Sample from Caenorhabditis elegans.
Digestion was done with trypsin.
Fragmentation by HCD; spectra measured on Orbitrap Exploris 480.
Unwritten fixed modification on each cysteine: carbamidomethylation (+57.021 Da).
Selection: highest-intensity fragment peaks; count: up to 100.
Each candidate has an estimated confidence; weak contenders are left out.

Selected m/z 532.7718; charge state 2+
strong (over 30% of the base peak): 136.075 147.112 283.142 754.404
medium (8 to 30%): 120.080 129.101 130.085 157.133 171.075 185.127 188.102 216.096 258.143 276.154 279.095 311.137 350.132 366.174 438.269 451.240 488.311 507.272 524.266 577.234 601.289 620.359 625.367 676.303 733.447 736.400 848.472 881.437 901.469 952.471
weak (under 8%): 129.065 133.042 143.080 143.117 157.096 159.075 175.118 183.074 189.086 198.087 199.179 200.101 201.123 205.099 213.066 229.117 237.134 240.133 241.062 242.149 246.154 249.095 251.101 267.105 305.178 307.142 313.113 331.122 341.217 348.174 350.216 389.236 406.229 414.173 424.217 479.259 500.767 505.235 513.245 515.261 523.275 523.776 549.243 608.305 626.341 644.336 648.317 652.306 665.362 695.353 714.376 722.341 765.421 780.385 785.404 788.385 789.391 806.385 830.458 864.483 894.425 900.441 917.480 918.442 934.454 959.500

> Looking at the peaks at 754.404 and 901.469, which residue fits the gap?
The residue matching the gap of 147.065 is phenylalanine (F), residue mass 147.068.

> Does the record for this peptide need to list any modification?
No reportable modification.

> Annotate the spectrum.
120.08: imm(F), 129.10: y1-H2O+, 130.09: y1-NH3+, 136.08: imm(Y), 147.11: y1+, 237.13: int. HV, 249.10: int. EH-H2O, 258.14: y2-H2O+, 267.11: int. EH, 276.15: y2+, 283.14: a2+, 311.14: b2+, 350.22: int. HVI, 366.17: int. EHV, 389.24: y3+, 414.17: int. FEH, 451.24: y7++, 479.26: int. EHVI, 488.31: y4+, 513.25: int. FEHV, 523.78: prec-H2O++, 524.27: prec-NH3++, 549.24: a4+, 577.23: b4+, 625.37: y5+, 676.30: b5+, 736.40: y6-H2O+, 754.40: y6+, 789.39: b6+, 901.47: y7+, 918.44: b7+

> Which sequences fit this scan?
YFEHVIEK
Posterior probability: 99%
Could also be: n/a